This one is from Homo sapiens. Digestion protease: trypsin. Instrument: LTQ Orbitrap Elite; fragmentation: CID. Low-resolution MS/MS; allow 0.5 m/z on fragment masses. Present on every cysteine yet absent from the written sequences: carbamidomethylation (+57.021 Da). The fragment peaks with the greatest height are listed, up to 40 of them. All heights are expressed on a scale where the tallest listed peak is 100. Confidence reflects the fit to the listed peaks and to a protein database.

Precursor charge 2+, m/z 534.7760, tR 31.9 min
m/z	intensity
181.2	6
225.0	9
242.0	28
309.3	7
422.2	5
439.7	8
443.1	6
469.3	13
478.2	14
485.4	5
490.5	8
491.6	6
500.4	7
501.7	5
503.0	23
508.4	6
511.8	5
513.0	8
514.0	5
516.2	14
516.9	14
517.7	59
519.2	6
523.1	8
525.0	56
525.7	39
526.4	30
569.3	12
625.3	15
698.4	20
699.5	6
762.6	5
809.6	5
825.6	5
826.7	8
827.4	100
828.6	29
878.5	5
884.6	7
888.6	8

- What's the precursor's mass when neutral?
  1067.537 Da. Working: subtract the proton mass 1.00728 from the m/z, then multiply by 2.

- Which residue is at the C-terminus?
  Arginine, i.e. R.

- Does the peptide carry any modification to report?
  Yes, modified as follows: oxidation on M5 and a heavy SILAC label on R8.

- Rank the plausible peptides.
  LQEEM[Oxidation]LQR[Label:13C(6)]
Assignment confidence: 99%

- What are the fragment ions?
  y1: 181.2
b2-NH3: 225.0
b2: 242.0
y2: 309.3
y3: 422.2
y7-H2O++: 469.3
y7++: 478.2
b4: 500.4
y4: 569.3
y5: 698.4
y5 13C: 699.5
y6: 827.4
y6 13C: 828.6
b7: 888.6

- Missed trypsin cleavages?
  No missed cleavages.

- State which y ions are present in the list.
  y1, y2, y3, y4, y5, y6 and y7.